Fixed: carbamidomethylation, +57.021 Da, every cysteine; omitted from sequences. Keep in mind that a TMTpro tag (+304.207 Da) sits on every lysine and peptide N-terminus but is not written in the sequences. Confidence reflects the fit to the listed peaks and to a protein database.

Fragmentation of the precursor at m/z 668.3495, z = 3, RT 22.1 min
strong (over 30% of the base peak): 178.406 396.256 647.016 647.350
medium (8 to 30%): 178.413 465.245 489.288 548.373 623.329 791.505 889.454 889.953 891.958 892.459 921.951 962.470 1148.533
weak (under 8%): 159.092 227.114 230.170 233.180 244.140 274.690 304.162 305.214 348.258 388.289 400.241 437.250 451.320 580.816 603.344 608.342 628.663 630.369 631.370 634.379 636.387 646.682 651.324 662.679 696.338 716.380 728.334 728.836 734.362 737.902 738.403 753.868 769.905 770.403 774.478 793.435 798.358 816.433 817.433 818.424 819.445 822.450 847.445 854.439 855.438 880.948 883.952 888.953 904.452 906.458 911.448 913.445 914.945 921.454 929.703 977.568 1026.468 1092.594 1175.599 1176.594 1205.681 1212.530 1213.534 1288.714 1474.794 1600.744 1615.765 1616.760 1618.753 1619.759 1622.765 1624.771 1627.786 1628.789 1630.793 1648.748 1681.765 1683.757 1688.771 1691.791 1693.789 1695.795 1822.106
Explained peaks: 159.092 (imm(W)) | 274.690 (y(2)^2+) | 305.214 (cleaved tag) | 396.256 (y(4)^2+) | 437.250 (a(1)) | 451.320 (y(1)) | 465.245 (b(1)) | 489.288 (y(6)^2+) | 548.373 (y(2)) | 603.344 (y(8)^2+) | 623.329 (a(2)) | 647.016 (prec-CH4SO^3+) | 651.324 (b(2)) | 662.679 (prec-NH3^3+) | 728.334 (b(9)^2+) | 728.836 (b(9)^2+ isotope) | 734.362 (b(3)-CH4SO) | 737.902 (y(10)-CH4SO^2+) | 738.403 (y(10)-CH4SO^2+ isotope) | 769.905 (y(10)^2+) | 770.403 (y(10)^2+ isotope) | 774.478 (y(4)-NH3) | 791.505 (y(4)) | 798.358 (b(3)) | 847.445 (b(4)-CH4SO) | 911.448 (b(4)) | 962.470 (b(5)-CH4SO) | 977.568 (y(6)) | 1026.468 (b(5)) | 1092.594 (y(7)) | 1148.533 (b(7)-CH4SO) | 1205.681 (y(8)) | 1212.530 (b(7)) | 1213.534 (b(7) isotope) | 1288.714 (y(9)-CH4SO) | 1474.794 (y(10)-CH4SO)
Peptide call: CWM(+15.99)IDADSRPK
Est. probability: 99%
Also possible: none close
Mods: oxidation on M3
Chemical formula: C74[13C]14H141N19[15N]4O25S2
Share of listed intensity explained: 42%
Order taken from the database: A6-D7, S8-R9

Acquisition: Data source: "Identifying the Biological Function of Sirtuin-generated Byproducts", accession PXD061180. Sample from Homo sapiens. The study asks whether O-acetyl-ADP-ribose, a byproduct of sirtuin deacetylation, and related metabolites bind proteins. HCT116 cell lysates were treated with water or each metabolite, heated over a temperature gradient, and the soluble proteome was quantified in one TMTpro multiplex using a proteome integral solubility (PISA) assay. The runs are basic reversed-phase fractions of that single multiplex. Experimental condition: strain: HCT116; material: cell lysate; extract: soluble fraction after 48-58 °C heat gradient; multiplexed treatments: water control, O-acetyl-ADP-ribose, ADP-ribose, nicotinamide, NAD, AMP (1 mM each). Cleavage enzyme: trypsin. The instrument was Orbitrap Fusion Lumos, and the fragmentation method was HCD.